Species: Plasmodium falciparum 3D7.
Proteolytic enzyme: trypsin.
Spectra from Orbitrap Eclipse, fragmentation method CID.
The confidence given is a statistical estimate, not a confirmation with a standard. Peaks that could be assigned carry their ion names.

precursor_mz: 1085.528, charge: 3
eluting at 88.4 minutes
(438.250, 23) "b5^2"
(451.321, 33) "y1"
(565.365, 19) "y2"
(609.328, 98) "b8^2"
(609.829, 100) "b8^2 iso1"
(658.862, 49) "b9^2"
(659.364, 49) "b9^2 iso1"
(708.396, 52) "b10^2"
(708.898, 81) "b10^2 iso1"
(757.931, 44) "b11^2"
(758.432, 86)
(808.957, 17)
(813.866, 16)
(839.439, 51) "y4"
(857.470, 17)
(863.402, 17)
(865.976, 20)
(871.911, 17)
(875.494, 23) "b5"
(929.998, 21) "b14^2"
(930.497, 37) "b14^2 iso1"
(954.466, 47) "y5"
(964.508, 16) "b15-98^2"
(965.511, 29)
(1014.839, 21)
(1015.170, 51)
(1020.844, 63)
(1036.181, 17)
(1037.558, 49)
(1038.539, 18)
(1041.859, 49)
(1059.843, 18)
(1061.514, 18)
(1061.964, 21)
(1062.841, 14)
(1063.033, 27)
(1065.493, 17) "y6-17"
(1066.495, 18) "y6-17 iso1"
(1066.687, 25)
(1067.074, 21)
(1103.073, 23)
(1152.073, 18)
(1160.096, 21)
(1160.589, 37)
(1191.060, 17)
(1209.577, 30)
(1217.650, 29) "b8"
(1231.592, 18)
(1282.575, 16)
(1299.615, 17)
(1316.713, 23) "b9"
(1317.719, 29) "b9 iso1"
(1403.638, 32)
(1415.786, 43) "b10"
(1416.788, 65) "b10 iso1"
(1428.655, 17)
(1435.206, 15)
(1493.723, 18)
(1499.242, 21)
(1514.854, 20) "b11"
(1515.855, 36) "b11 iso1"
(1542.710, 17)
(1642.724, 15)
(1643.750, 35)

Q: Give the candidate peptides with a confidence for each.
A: [TMTpro]-IRGEDINDVVVTNES[Phospho]FQDC[Carbamidomethyl]NNK[TMTpro]
Estimated confidence: 98%